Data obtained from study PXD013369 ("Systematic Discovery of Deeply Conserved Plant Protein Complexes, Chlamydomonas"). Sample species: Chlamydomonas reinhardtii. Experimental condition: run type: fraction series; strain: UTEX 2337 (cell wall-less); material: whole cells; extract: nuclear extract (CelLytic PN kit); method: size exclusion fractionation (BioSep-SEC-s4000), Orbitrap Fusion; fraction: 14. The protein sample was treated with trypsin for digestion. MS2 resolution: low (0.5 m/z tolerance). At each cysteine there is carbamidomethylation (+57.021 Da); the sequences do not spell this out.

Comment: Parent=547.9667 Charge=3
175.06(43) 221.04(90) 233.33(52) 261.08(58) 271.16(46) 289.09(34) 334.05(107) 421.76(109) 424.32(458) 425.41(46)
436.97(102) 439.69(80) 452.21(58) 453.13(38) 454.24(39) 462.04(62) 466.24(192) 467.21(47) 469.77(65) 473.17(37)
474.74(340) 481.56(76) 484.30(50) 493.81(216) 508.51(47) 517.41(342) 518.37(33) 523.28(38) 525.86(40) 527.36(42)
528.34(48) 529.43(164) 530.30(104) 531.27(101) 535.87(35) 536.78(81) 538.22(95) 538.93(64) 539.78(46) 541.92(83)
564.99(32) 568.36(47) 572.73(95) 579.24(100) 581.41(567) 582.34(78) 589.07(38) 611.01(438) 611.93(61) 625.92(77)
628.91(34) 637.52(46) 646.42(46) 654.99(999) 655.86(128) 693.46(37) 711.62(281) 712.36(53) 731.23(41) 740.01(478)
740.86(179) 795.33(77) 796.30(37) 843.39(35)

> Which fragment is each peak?
y_1 175.06
y_4 466.24
y_7^2 424.32
y_9^2 517.41
y_10^2 581.41
y_11^2 654.99
y_11^3 436.97
y_12^2 711.62
y_12^3 474.74
y_13^2 740.01
y_13^3 493.81
b_2 221.04
b_3 334.05
b_7 795.33
precursor-H2O^3 541.92
y_4+i 467.21
b_7+i 796.30

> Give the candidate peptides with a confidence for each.
1) YGLFQADRPKPPPR	99%

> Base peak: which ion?
What appears at m/z 654.99 is y_11^2, namely the last 11 residues (FQADRPKPPPR), charge 2+.

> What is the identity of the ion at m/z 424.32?
Peak m/z 424.32 -> y_7^2: the last 7 residues (RPKPPPR), charge 2+.

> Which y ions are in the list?
y1, y4, y7, y9, y10, y11, y12 and y13.